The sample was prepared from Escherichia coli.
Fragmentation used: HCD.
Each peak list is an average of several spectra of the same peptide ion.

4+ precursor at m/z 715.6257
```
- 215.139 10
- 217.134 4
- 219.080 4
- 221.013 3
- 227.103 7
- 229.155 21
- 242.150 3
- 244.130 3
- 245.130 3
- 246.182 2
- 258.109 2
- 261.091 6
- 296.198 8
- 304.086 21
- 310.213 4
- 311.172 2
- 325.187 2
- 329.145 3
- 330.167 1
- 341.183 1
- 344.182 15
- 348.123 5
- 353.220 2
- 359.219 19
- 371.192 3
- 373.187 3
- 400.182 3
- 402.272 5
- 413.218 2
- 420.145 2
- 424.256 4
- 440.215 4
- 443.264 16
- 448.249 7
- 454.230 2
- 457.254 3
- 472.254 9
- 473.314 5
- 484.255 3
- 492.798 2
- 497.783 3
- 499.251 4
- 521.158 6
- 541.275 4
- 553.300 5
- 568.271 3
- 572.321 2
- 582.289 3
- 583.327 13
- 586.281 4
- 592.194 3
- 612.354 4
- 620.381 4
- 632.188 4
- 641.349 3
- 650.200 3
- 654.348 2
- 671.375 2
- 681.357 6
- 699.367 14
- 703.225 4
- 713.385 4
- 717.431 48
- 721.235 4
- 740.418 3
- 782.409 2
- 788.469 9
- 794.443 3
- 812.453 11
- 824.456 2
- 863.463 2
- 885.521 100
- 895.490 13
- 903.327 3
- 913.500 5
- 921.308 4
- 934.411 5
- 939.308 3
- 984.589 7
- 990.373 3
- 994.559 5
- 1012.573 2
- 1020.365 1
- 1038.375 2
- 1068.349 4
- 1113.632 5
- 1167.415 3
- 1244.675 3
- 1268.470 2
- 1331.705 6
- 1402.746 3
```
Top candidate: VAAEQSLITVEGDKASM[Oxidation]EVPAPFAGVVK
Reliability: very high, 99%
Competing matches: none
Intensity explained: 63% | Bonds covered: 17 of 27 | Source protein: Dihydrolipoyllysine-residue acetyltransferase component of pyruvate dehydrogenase complex (aceF, P06959) | Location: 232-259 | Taxon: Escherichia coli
Assigned peaks:
246.182	y2
402.272	y4
473.314	y5
620.381	y6
717.431	y7
359.219	y7²⁺
788.469	y8
885.521	y9
443.264	y9²⁺
984.589	y10
492.798	y10²⁺
1113.632	y11
242.150	b3
371.192	b4
499.251	b5
586.281	b6
699.367	b7
812.453	b8
913.500	b9
1012.573	b10
229.155	y2-NH3
568.271	b6-H2O
681.357	b7-H2O
794.443	b8-H2O
895.490	b9-H2O
994.559	b10-H2O
671.375	a7
215.139	int IT
217.134	int PF-CO
244.130	int DK
245.130	int PF
258.109	int EQ
329.145	int AEQ
330.167	int TVE
373.187	int PFAG
400.182	int AAEQ
413.218	int PAPF
472.254	int PFAGV
484.255	int PAPFA
541.275	int PAPFAG